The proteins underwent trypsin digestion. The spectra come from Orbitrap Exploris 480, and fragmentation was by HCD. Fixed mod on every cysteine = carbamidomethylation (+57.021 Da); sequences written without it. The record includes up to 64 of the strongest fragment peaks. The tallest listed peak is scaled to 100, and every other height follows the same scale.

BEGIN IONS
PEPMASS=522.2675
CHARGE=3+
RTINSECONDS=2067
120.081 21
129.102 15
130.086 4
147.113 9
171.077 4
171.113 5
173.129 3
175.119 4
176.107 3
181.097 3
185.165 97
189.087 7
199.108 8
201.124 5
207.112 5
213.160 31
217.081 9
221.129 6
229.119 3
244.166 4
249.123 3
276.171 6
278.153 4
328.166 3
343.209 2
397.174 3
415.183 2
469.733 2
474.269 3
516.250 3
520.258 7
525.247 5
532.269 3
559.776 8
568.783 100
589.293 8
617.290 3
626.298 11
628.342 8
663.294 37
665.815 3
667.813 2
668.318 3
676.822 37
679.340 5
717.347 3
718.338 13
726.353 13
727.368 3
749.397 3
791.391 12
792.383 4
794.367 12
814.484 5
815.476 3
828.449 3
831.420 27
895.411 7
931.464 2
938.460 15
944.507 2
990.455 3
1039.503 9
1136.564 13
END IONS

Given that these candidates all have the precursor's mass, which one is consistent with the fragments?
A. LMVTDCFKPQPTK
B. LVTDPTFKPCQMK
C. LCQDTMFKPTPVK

Option: B; peptide: LVTDPTFKPCQMK. For the b and y ions, the match counts are 2 for A, 14 for B and 3 for C.

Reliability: 0.99
What each peak is:
| m/z | ion |
|---|---|
| 147.113 | y1 |
| 278.153 | y2 |
| 663.294 | y5 |
| 791.391 | y6 |
| 938.460 | y7 |
| 469.733 | y7(2+) |
| 1039.503 | y8 |
| 520.258 | y8(2+) |
| 1136.564 | y9 |
| 568.783 | y9(2+) |
| 626.298 | y10(2+) |
| 676.822 | y11(2+) |
| 726.353 | y12(2+) |
| 213.160 | b2 |
| 129.102 | y1-18 |
| 130.086 | y1-17 |
| 559.776 | y9-18(2+) |
| 617.290 | y10-18(2+) |
| 667.813 | y11-18(2+) |
| 717.347 | y12-18(2+) |
| 185.165 | a2 |
| 171.113 | PT-28 internal |
| 173.129 | VT-28 internal |
| 181.097 | PT-18 internal |
| 189.087 | TD-28 internal |
| 199.108 | PT internal |
| 201.124 | VT internal |
| 217.081 | TD internal |
| 221.129 | TF-28 internal |
| 249.123 | TF internal |
| 276.171 | FK internal |
| 415.183 | TDPT internal |
| 474.269 | PTFK internal |
| 120.081 | Imm-F |
| 668.318 | y11-18(2+) M+1 |